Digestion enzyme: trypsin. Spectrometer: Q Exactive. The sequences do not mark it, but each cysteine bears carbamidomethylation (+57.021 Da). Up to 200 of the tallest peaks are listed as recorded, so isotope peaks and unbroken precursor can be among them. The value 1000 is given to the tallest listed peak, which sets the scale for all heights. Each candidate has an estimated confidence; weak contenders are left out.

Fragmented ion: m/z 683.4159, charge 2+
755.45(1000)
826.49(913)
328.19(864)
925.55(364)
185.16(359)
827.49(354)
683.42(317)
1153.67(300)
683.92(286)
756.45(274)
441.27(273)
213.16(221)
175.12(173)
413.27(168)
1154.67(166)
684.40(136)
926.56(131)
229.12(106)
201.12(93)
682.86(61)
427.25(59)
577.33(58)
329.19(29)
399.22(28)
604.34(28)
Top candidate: VIDLVAPIGKGQR, probability 99%
Modified residues: none
Elemental formula: C61H108N18O17
Intensity explained: 87%
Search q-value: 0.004
Observed mass: 1364.817 Da
Matched peaks: 175.12 is y1, 185.16 is a2, 201.12 is ID-CO internal, 213.16 is b2, 229.12 is ID internal, 328.19 is b3, 329.19 is b3+i, 399.22 is DLVA internal, 413.27 is a4, 441.27 is b4, 577.33 is y11²⁺, 755.45 is y7, 756.45 is y7+i, 826.49 is y8, 827.49 is y8+i, 925.55 is y9, 926.56 is y9+i, 1153.67 is y11, 1154.67 is y11+i